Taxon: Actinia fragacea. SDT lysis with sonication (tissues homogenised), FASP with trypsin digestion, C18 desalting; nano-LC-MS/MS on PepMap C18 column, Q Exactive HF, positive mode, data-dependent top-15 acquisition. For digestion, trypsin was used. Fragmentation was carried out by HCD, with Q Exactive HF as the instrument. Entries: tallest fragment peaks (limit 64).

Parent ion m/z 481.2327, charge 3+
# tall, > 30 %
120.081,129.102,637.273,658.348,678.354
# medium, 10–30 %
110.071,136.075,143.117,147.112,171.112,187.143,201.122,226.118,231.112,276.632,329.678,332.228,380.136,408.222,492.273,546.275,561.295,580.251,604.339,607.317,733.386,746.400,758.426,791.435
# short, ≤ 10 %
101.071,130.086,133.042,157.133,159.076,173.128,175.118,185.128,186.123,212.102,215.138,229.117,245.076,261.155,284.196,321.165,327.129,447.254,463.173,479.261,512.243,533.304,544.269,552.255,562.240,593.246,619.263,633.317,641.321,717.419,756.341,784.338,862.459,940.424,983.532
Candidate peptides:
  C[Pyro-carbamidomethyl]VHTVGFPNDGKK (70%)
  other (30%)
Measured neutral mass: 1440.676 Da
Peak labels: 110.07 = H immonium; 120.08 = F immonium; 129.10 = y1-H2O; 130.09 = y1-NH3; 147.11 = y1; 173.13 = internal TV-CO; 186.12 = internal GK; 201.12 = internal TV; 212.10 = internal PN; 321.17 = y6-NH3(2+); 327.13 = internal PND; 329.68 = y6(2+); 332.23 = y3; 380.14 = b3; 447.25 = y4; 463.17 = b4-H2O; 512.24 = internal PNDGK; 544.27 = y5-NH3; 552.26 = a5; 561.30 = y5; 562.24 = b5-H2O; 580.25 = b5; 619.26 = b6-H2O; 637.27 = b6; 641.32 = y6-NH3; 658.35 = y6; 756.34 = a7; 784.34 = b7